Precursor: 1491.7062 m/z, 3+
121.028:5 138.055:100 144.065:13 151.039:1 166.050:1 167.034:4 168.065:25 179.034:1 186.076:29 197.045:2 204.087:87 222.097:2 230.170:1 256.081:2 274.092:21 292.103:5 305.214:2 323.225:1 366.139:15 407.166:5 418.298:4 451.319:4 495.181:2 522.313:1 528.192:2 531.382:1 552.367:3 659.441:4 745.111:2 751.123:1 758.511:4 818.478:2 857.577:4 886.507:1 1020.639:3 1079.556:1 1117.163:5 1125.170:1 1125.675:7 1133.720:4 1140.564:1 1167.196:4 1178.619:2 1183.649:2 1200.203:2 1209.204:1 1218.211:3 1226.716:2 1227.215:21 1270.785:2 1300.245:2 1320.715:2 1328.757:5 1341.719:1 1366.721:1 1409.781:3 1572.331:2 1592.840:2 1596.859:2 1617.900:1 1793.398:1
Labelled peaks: 451.319 [y(1) +K[TMTpro]]; 552.367 [y(2) +T]; 418.298 [b(1) +[TMTpro]-L]; 531.382 [b(2) +L]; 659.441 [b(3) +Q]; 758.511 [b(4) +V]; 857.577 [b(5) +V]; 1020.639 [b(6) +Y]; 1133.720 [b(7) +L]; 1270.785 [b(8) +H]; 138.055 [ox HexNAc fragment]; 144.065 [ox HexNAc fragment]; 168.065 [ox HexNAc-2H2O]; 186.076 [ox HexNAc-H2O]; 204.087 [ox HexNAc]; 274.092 [ox NeuAc-H2O]; 292.103 [ox NeuAc]; 366.139 [ox HexHexNAc]; 528.192 [ox Hex2HexNAc]; 818.478 [Y1^3]; 1125.675 [Y0^2]; 1227.215 [Y1^2]; 1300.245 [Y1+Fuc^2]; 1328.757 [Y2^2]; 1409.781 [Y3^2]; 305.214 [whole tag]
ID: [TMTpro]-LLQVVYLHSNNITK[TMTpro], glycosylated (about 2222 Da of glycan, composition uncertain), taking the precursor as the M+1 isotope peak
Est. probability: 90%

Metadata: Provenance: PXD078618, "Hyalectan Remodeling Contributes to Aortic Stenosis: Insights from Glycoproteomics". Sample source (organism): Homo sapiens. Guanidine HCl extracts of valve leaflets; reduction, alkylation, trypsin/LysC digestion, C18 cleanup, TMTpro 16plex labelling, HILIC-Z glycopeptide enrichment into 16 fractions; nanoLC C18 on Orbitrap Ascend with HCD-alt-EThcD. Sample details: material: aortic valve leaflet; extract: guanidine HCl extract, glycopeptide enriched (HILIC-Z); multiplexed groups: control valve, noncalcified and calcified regions of diseased valve, pooled reference. The protease here was trypsin. MS instrument: Orbitrap Ascend | fragmentation: HCD.